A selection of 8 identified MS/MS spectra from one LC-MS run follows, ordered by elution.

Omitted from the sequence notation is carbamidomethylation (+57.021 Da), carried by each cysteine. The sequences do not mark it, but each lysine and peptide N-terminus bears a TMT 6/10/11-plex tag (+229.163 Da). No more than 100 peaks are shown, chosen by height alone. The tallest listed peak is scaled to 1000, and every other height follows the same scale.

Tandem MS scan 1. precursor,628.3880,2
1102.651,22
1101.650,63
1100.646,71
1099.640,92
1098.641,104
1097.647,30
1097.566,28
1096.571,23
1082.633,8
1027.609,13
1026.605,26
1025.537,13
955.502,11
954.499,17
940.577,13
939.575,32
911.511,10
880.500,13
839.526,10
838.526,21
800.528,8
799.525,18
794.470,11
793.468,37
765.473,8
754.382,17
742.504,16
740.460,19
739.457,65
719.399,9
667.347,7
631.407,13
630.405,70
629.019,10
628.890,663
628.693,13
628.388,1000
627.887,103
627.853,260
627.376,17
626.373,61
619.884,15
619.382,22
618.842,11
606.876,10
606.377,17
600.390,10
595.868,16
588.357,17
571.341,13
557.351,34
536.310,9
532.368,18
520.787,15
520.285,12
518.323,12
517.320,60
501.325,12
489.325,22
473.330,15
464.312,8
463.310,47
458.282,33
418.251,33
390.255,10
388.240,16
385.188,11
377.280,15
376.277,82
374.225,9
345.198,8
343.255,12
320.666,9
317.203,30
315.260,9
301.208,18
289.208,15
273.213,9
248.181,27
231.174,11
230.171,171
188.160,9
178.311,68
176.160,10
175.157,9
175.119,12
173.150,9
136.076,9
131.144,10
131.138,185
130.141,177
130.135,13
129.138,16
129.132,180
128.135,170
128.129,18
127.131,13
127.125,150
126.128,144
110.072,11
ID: STVLYSK
How sure: 99%
Other possibilities: none close
Monoisotopic mass: 1254.7589 Da
Mass error: +2.0 ppm
Intensity explained: 71%
Neutral mass: 1254.761 Da
Residues the ladder does not order: none
Identified fragments: {"126.128": "reporter ion", "127.125": "reporter ion", "127.131": "reporter ion", "128.129": "reporter ion", "128.135": "reporter ion", "129.132": "reporter ion", "129.138": "reporter ion", "130.135": "reporter ion", "130.141": "reporter ion", "131.138": "reporter ion", "131.144": "reporter ion", "136.076": "imm Y", "230.171": "cleaved tag", "231.174": "cleaved tag M+1", "289.208": "a1", "317.203": "b1", "376.277": "y1", "377.280": "y1 M+1", "390.255": "a2", "418.251": "b2", "463.310": "y2", "464.312": "y2 M+1", "489.325": "a3", "517.320": "b3", "518.323": "b3 M+1", "619.382": "p-H2O^2", "619.884": "p-H2O^2 M+1", "626.373": "y3", "627.376": "y3 M+1", "628.388": "p^2", "628.890": "p^2 M+1", "630.405": "b4", "631.407": "b4 M+1", "739.457": "y4", "740.460": "y4 M+1", "765.473": "a5", "793.468": "b5", "794.470": "b5 M+1", "838.526": "y5", "839.526": "y5 M+1", "880.500": "b6", "939.575": "y6", "940.577": "y6 M+1"}

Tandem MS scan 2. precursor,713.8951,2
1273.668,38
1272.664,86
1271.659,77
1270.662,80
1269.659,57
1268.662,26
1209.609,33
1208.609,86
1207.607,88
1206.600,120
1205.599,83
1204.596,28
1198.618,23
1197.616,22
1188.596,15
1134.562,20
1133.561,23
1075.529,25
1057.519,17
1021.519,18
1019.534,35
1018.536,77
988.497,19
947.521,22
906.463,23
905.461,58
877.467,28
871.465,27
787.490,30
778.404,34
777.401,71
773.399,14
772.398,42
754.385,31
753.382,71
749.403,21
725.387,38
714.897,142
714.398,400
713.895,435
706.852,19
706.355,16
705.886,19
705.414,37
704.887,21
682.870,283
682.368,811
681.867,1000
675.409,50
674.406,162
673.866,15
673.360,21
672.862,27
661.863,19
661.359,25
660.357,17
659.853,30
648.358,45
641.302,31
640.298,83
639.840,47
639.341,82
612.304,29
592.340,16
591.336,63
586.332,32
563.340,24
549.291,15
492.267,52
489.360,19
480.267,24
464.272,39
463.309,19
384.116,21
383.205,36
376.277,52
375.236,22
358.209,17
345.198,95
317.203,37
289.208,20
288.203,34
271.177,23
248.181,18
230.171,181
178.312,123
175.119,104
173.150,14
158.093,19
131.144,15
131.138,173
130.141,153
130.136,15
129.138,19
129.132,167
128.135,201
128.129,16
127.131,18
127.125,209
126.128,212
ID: SYCLPNSK
How sure: 85%
Other possibilities: none of these (confidence 15%)
Monoisotopic mass: 1425.7692 Da
Mass error: +4.5 ppm
Intensity explained: 39%
Neutral mass: 1425.776 Da
Residues the ladder does not order: P5-N6
Identified fragments: {"126.128": "reporter ion", "127.125": "reporter ion", "127.131": "reporter ion", "128.129": "reporter ion", "128.135": "reporter ion", "129.132": "reporter ion", "129.138": "reporter ion", "130.136": "reporter ion", "130.141": "reporter ion", "131.138": "reporter ion", "131.144": "reporter ion", "230.171": "cleaved tag", "317.203": "b1", "376.277": "y1", "463.309": "y2", "480.267": "b2", "612.304": "a3", "640.298": "b3", "641.302": "b3 M+1", "674.406": "y4", "675.409": "y4 M+1", "704.887": "p-H2O^2", "713.895": "p^2", "714.398": "p^2 M+1", "714.897": "p^2 M+2", "725.387": "a4", "753.382": "b4", "754.385": "b4 M+1", "787.490": "y5", "947.521": "y6"}

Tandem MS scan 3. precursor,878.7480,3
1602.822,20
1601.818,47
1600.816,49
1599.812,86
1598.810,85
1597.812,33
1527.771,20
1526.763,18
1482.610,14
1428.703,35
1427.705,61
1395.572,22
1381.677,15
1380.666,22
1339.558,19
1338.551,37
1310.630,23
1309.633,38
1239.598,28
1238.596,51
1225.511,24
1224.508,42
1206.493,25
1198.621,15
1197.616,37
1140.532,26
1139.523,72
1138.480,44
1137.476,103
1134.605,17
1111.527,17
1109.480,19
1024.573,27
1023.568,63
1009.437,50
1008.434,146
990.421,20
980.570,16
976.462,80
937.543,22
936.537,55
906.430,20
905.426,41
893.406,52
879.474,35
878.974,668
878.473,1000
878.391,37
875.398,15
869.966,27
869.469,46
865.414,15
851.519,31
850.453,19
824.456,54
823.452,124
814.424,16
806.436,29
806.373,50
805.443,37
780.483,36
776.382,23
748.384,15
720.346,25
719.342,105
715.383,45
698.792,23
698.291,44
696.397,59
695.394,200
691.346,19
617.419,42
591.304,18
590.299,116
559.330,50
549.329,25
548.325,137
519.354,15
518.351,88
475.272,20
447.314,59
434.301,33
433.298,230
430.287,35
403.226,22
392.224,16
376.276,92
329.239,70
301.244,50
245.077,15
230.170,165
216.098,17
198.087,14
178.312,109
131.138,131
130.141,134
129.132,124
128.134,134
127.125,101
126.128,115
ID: SSADESSDESNGSQSLQFDGK selected as M+1
How sure: 99%
Other possibilities: none close
Monoisotopic mass: 2632.2142 Da
Intensity explained: 47%
Neutral mass: 2633.222 Da (M+1 peak)
Residues the ladder does not order: S1-A3
Identified fragments: {"126.128": "reporter ion", "127.125": "reporter ion", "128.134": "reporter ion", "129.132": "reporter ion", "130.141": "reporter ion", "131.138": "reporter ion", "198.087": "SQ-H2O internal", "216.098": "SQ internal", "230.170": "cleaved tag", "245.077": "DE internal", "376.276": "y1", "403.226": "y5-H2O^2", "433.298": "y2", "434.301": "y2 M+1", "475.272": "b3", "548.325": "y3", "549.329": "y3 M+1", "590.299": "b4", "591.304": "b4 M+1", "691.346": "a5", "695.394": "y4", "696.397": "y4 M+1", "719.342": "b5", "720.346": "b5 M+1", "805.443": "y5-H2O", "806.373": "b6", "823.452": "y5", "824.456": "y5 M+1", "865.414": "a7", "875.398": "b7-H2O", "893.406": "b7", "905.426": "y15-H2O^2", "936.537": "y6", "937.543": "y6 M+1", "990.421": "b8-H2O", "1008.434": "b8", "1009.437": "b8 M+1", "1023.568": "y7", "1024.573": "y7 M+1", "1109.480": "a9", "1134.605": "y8-NH3", "1137.476": "b9", "1138.480": "b9 M+1", "1206.493": "b10-H2O", "1224.508": "b10", "1225.511": "b10 M+1", "1338.551": "b11", "1339.558": "b11 M+1", "1395.572": "b12", "1482.610": "b13"}

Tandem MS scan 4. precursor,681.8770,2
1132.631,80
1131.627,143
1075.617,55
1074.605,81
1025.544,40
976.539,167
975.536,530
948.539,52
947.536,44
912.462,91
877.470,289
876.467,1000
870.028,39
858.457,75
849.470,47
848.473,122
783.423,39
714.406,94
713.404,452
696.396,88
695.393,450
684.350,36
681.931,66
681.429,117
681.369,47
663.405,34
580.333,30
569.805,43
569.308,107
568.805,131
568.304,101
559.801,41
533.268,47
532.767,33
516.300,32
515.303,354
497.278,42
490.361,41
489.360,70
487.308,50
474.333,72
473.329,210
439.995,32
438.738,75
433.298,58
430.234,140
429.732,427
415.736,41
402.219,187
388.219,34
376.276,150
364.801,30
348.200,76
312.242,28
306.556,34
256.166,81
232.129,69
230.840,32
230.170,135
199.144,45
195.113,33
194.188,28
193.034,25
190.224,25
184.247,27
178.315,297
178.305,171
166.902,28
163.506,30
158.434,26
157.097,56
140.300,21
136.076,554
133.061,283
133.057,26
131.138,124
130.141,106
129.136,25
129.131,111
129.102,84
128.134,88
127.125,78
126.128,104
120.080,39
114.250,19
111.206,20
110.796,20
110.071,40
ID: GDIPTYVVGVN
How sure: 99%
Other possibilities: none close
Monoisotopic mass: 1361.7394 Da
Mass error: +0.1 ppm
Intensity explained: 64%
Neutral mass: 1361.739 Da
Residues the ladder does not order: G1-D2, P4-T5
Identified fragments: {"126.128": "reporter ion", "127.125": "reporter ion", "128.134": "reporter ion", "129.102": "VG-CO internal", "129.131": "reporter ion", "129.136": "reporter ion", "130.141": "reporter ion", "131.138": "reporter ion", "133.061": "y1", "136.076": "imm Y", "157.097": "VG internal", "199.144": "VV internal", "230.170": "cleaved tag", "232.129": "y2", "256.166": "VVG internal", "388.219": "y4", "402.219": "b2", "487.308": "a3", "515.303": "b3", "695.393": "b5-H2O", "696.396": "b5-H2O M+1", "713.404": "b5", "714.406": "b5 M+1", "848.473": "a6", "849.470": "a6 M+1", "858.457": "b6-H2O", "876.467": "b6", "877.470": "b6 M+1", "947.536": "a7", "948.539": "a7 M+1", "975.536": "b7", "976.539": "b7 M+1", "1074.605": "b8", "1075.617": "b8 M+1", "1131.627": "b9", "1132.631": "b9 M+1"}

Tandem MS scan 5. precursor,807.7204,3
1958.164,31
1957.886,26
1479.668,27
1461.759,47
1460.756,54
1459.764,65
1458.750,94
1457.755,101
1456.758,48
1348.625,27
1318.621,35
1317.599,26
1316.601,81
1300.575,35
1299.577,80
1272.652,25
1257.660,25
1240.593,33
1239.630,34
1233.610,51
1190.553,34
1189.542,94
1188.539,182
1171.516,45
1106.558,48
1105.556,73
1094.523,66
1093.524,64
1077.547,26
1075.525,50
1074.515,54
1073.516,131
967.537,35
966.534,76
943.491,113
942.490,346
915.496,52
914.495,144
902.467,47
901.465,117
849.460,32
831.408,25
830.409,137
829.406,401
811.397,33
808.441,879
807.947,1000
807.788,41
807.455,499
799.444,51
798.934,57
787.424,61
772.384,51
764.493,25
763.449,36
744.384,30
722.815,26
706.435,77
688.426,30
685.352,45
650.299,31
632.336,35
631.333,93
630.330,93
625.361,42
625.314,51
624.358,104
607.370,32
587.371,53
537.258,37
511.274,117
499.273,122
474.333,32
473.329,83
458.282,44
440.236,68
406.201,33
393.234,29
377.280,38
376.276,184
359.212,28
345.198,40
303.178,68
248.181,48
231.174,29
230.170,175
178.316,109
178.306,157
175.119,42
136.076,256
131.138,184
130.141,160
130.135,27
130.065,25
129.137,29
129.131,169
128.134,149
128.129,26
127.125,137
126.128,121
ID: GPDWSGLYQN(deam)GDNYLAHQR
How sure: 99%
Other possibilities: none close
Monoisotopic mass: 2420.1348 Da
Mass error: +1.9 ppm
Intensity explained: 49%
Neutral mass: 2420.139 Da
Residues the ladder does not order: G1-D3, G11-D12
Identified fragments: {"126.128": "reporter ion", "127.125": "reporter ion", "128.129": "reporter ion", "128.134": "reporter ion", "129.131": "reporter ion", "129.137": "reporter ion", "130.135": "reporter ion", "130.141": "reporter ion", "131.138": "reporter ion", "136.076": "imm Y", "175.119": "y1", "230.170": "cleaved tag", "231.174": "cleaved tag M+1", "303.178": "y2", "440.236": "y3", "499.273": "b3", "511.274": "y4", "537.258": "y9^2", "624.358": "y5", "625.361": "y5 M+1", "685.352": "b4", "744.384": "a5", "772.384": "b5", "787.424": "y6", "811.397": "b6-H2O", "829.406": "b6", "830.409": "b6 M+1", "831.408": "b6 M+2", "901.465": "y7", "902.467": "y7 M+1", "914.495": "a7", "915.496": "a7 M+1", "942.490": "b7", "943.491": "b7 M+1", "1073.516": "y9", "1074.515": "y9 M+1", "1075.525": "y9 M+2", "1105.556": "b8", "1106.558": "b8 M+1", "1171.516": "y10-NH3", "1188.539": "y10", "1189.542": "y10 M+1", "1190.553": "y10 M+2", "1233.610": "b9", "1299.577": "y11-NH3", "1300.575": "y11-NH3 M+1", "1316.601": "y11", "1317.599": "y11 M+1", "1479.668": "y12"}

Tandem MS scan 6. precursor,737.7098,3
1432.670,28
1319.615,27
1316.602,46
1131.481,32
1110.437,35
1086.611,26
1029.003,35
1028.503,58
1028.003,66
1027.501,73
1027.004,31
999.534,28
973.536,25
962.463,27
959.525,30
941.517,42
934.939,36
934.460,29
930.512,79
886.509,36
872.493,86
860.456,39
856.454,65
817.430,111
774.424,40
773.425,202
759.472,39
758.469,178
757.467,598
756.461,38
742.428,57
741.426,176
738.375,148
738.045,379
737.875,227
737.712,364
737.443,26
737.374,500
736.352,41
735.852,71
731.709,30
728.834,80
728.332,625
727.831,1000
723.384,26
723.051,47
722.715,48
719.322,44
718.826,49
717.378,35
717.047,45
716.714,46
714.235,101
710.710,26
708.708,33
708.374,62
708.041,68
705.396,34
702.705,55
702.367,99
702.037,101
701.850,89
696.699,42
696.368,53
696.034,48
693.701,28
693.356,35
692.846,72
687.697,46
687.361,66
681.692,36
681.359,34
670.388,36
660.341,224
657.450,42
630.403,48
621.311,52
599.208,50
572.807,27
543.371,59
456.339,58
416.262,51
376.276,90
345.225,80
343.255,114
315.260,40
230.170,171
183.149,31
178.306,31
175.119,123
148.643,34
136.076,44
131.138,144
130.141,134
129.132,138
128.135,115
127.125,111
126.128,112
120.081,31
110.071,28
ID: LLSVDPSNYDDAPVEGIR with a sodium ion in place of a proton (+21.982 Da); the site is not settled
How sure: 90%
Other possibilities: none close
Neutral mass: 2210.108 Da
Identified fragments: {"126.128": "reporter ion", "127.125": "reporter ion", "128.135": "reporter ion", "129.132": "reporter ion", "130.141": "reporter ion", "131.138": "reporter ion", "136.076": "imm Y", "175.119": "y1", "230.170": "cleaved tag", "315.260": "a1", "343.255": "b1", "345.225": "y3", "456.339": "b2", "543.371": "b3", "599.208": "PSNYD(na) internal", "670.388": "y6", "714.235": "PSNYD(na)D internal", "718.826": "y13-H2O^2", "719.322": "y13-H2O^2 M+1", "727.831": "y13^2", "728.332": "y13^2 M+1", "728.834": "y13^2 M+2", "731.709": "p-H2O^3", "737.712": "p^3", "738.045": "p^3 M+1", "738.375": "p^3 M+2", "741.426": "y7", "742.428": "y7 M+1", "757.467": "b5", "758.469": "b5 M+1", "759.472": "b5 M+2", "856.454": "y8", "934.939": "y17^2"}

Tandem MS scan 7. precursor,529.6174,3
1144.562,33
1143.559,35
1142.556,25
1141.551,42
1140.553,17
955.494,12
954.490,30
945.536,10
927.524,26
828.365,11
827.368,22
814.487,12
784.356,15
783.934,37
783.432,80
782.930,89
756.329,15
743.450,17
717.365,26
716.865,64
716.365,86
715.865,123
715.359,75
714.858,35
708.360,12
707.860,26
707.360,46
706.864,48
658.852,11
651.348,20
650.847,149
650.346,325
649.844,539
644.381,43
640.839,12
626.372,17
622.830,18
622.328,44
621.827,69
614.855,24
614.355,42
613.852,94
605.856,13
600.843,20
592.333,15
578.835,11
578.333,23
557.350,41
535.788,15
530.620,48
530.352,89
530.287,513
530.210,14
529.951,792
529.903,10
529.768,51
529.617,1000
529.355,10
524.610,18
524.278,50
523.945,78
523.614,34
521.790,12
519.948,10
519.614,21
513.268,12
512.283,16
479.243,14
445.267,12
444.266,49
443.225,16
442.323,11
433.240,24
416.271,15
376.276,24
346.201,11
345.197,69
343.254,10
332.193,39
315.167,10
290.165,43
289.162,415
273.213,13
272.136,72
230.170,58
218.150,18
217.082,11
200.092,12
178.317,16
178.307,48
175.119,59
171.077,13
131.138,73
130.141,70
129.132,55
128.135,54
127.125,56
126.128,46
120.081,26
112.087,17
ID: DVLSVAFSLDNR with a sodium ion in place of a proton (+21.982 Da); the site is not settled
How sure: 90%
Other possibilities: none close
Neutral mass: 1585.830 Da
Identified fragments: {"112.087": "imm R-NH3", "120.081": "imm F", "126.128": "reporter ion", "127.125": "reporter ion", "128.135": "reporter ion", "129.132": "reporter ion", "130.141": "reporter ion", "131.138": "reporter ion", "175.119": "y1", "230.170": "cleaved tag", "272.136": "y2-NH3", "289.162": "y2", "290.165": "y2 M+1", "345.197": "b1", "346.201": "b1 M+1", "416.271": "a2", "444.266": "b2", "445.267": "b2 M+1", "523.614": "p-H2O^3", "523.945": "p-NH3^3", "524.278": "p-NH3^3 M+1", "524.610": "p-NH3^3 M+2", "529.617": "p^3", "529.951": "p^3 M+1", "530.287": "p^3 M+2", "530.620": "p^3 M+3", "557.350": "b3", "621.827": "y11^2", "622.328": "y11^2 M+1", "622.830": "y11^2 M+2", "626.372": "b4-H2O", "644.381": "b4", "743.450": "b5", "756.329": "y6-NH3", "814.487": "b6", "827.368": "y7-NH3", "828.365": "y7-NH3 M+1"}

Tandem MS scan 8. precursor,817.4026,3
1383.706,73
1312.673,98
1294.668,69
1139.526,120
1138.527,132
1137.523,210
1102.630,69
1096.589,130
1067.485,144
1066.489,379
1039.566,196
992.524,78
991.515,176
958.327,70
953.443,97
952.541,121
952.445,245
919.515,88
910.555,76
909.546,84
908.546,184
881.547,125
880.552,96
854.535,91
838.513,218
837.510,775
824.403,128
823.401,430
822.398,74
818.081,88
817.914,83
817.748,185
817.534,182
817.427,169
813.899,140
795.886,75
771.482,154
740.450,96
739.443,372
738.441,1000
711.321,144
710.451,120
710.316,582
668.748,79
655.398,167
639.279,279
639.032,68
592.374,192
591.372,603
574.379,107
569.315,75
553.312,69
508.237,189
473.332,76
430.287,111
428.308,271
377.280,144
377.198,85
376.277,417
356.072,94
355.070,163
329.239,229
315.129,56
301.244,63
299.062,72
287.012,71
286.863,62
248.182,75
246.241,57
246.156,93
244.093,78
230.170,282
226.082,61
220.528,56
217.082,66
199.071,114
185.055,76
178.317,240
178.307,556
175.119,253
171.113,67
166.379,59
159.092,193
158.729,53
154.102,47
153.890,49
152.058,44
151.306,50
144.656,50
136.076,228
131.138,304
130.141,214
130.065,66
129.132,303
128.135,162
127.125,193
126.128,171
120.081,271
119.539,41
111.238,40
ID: VVYFVN(deam)SGSEANELAMMMAR selected as M+1
How sure: 90%
Other possibilities: none close
Monoisotopic mass: 2448.1690 Da
Intensity explained: 63%
Neutral mass: 2449.186 Da (M+1 peak)
Residues the ladder does not order: S9-E10
Identified fragments: {"120.081": "imm F", "126.128": "reporter ion", "127.125": "reporter ion", "128.135": "reporter ion", "129.132": "reporter ion", "130.141": "reporter ion", "131.138": "reporter ion", "136.076": "imm Y", "175.119": "y1", "199.071": "SE-H2O internal", "217.082": "SE internal", "226.082": "NE-H2O internal", "230.170": "cleaved tag", "244.093": "NE internal", "246.156": "y2", "301.244": "a1", "315.129": "EAN internal", "329.239": "b1", "377.198": "y3", "428.308": "b2", "508.237": "y4", "591.372": "b3", "592.374": "b3 M+1", "639.279": "y5", "710.316": "y6", "711.321": "y6 M+1", "738.441": "b4", "739.443": "b4 M+1", "740.450": "b4 M+2", "823.401": "y7", "824.403": "y7 M+1", "837.510": "b5", "838.513": "b5 M+1", "952.445": "y8", "952.541": "b6", "953.443": "y8 M+1", "1039.566": "b7", "1066.489": "y9", "1067.485": "y9 M+1", "1096.589": "b8", "1137.523": "y10", "1138.527": "y10 M+1", "1139.526": "y10 M+2", "1312.673": "b10", "1383.706": "b11"}

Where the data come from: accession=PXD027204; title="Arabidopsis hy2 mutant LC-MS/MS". Organism(s): Arabidopsis thaliana. The study asks how the phytochromobilin synthase gene HY2 takes part in the salt stress response of Arabidopsis. Seedlings of wild type (Col-4) and the hy2 mutant were treated with 200 mM NaCl or water (mock) for 5 h. Proteins were compared by TMT6-labelled quantitative proteomics with peptide pre-fractionation. Sample details: strain: Col-4; material: seedlings; genotype: wild type; medium: half-strength Murashige and Skoog, 1% sucrose, agar; fraction: 5. Protease: trypsin. Data were collected with HCD fragmentation on Orbitrap Fusion Lumos.